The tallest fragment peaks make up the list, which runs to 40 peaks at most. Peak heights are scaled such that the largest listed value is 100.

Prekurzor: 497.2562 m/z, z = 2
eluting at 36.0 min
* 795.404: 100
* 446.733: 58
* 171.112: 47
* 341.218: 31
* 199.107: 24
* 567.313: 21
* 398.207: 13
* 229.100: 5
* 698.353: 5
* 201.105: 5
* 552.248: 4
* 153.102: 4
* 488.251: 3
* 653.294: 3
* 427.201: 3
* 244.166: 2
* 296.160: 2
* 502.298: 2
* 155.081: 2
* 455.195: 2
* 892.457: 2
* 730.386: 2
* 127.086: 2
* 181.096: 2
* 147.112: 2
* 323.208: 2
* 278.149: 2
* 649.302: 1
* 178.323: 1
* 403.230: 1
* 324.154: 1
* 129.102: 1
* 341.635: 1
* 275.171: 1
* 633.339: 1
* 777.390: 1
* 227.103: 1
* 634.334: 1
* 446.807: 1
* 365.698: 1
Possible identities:
1. TPPMPEPPK, 0.99
Modified residues: none
Chemical formula: C45H72N10O13S
Neutral mass: 992.498 Da
Residues the ladder does not order: P5-E6
Labelled peaks:
* 795.404: 100 y7
* 446.733: 58 y8^2+
* 171.112: 47 a2
* 341.218: 31 y3
* 199.107: 24 b2
* 567.313: 21 y5
* 398.207: 13 y7^2+
* 229.100: 5 int(PM)
* 698.353: 5 y6
* 201.105: 5 int(PM-CO)
* 552.248: 4 int(PPMPE)
* 153.102: 4 ?
* 488.251: 3 p-H2O^2+
* 653.294: 3 b6
* 427.201: 3 b4
* 244.166: 2 y2
* 296.160: 2 b3
* 502.298: 2 ?
* 155.081: 2 ?
* 455.195: 2 int(PMPE)
* 892.457: 2 y8
* 730.386: 2 ?
* 127.086: 2 ?
* 181.096: 2 b2-H2O
* 147.112: 2 y1
* 323.208: 2 y3-H2O
* 278.149: 2 b3-H2O
* 649.302: 1 int(PPMPEP)
* 178.323: 1 ?
* 403.230: 1 ?
* 324.154: 1 int(PEP)
* 129.102: 1 y1-H2O
* 341.635: 1 ?
* 275.171: 1 ?
* 633.339: 1 ?
* 777.390: 1 y7-H2O
* 227.103: 1 int(PE)
* 634.334: 1 ?
* 446.807: 1 ?
* 365.698: 1 ?

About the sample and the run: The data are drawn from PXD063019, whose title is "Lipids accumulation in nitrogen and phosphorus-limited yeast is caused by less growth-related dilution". Organisms in this study: Yarrowia lipolytica and Rhodotorula toruloides. Conditions of this sample: strain: IFO0880; material: cells; method: label-free data-dependent acquisition, Orbitrap Fusion Lumos. Proteolysis was carried out with trypsin. Frag. method: HCD.